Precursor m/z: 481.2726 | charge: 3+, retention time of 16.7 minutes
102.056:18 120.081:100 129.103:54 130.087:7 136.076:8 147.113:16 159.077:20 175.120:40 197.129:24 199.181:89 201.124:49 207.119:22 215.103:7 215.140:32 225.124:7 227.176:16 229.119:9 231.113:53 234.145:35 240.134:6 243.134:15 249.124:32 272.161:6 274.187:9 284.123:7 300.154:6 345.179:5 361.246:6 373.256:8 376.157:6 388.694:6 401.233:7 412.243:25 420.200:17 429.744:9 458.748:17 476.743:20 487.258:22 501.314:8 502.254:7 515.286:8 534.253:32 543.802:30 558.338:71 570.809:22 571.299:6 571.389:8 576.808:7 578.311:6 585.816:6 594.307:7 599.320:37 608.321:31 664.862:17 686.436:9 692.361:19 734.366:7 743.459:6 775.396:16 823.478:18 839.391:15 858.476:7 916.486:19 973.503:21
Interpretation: IIELDDK[+57.0215]GQVVR
Certainty: 0.55
Close rivals: IIELDD[+57.0215]KGQVVR - 0.15; something else - 0.30
These differ only in where the modification sits.
Observed mass: 1440.796 Da
Explained peaks (first sequence):
- a2+, 199.18
- y5+, 558.34
- y1+, 175.12
- y10-H2O++, 599.32
- y10++, 608.32
- y9++, 543.80
- y8++, 487.26
- y8+, 973.50
- immonium E, 102.06
- y11++, 664.86
- b2+, 227.18
- y2+, 274.19
- y7++, 429.74
- y3+, 373.26
- y4+, 501.31
- y7+, 858.48
- y6+, 743.46

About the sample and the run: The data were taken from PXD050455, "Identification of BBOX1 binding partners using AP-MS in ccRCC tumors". The specimen is from Homo sapiens. The sample: material: cell-derived xenograft tumor; extract: HA-agarose immunoprecipitate, tryptic digest. Digestion: trypsin. How were the spectra acquired? On Q Exactive HF, using HCD.